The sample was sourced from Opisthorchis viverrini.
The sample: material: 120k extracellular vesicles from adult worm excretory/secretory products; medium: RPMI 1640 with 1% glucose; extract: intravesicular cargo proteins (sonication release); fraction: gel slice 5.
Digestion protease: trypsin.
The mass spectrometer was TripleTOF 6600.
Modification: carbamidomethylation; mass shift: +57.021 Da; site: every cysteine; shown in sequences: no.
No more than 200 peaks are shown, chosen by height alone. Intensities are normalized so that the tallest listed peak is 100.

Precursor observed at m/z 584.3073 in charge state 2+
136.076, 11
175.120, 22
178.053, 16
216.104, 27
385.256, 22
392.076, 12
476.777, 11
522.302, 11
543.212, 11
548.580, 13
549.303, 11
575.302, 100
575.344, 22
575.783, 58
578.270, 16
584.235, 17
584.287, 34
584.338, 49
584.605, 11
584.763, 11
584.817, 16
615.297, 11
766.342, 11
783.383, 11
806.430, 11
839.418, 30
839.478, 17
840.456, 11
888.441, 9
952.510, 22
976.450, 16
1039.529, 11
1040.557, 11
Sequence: QSLSETHPIR (near certain, 99%)
Formula: C49H82N16O17; Calculated mass: 1166.6044 Da; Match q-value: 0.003; Source protein: 14-3-3 domain-containing protein (T265_06616, A0A074ZFH9); Location: 292-301; Species: Opisthorchis viverrini
Peak identities:
175.120  y1
216.104  b2
385.256  y3
476.777  y8++
522.302  y4
575.302  prec-H2O++
575.783  prec-NH3++
766.342  b7-NH3
783.383  b7
839.418  y7
952.510  y8
976.450  b9-NH3
1039.529  y9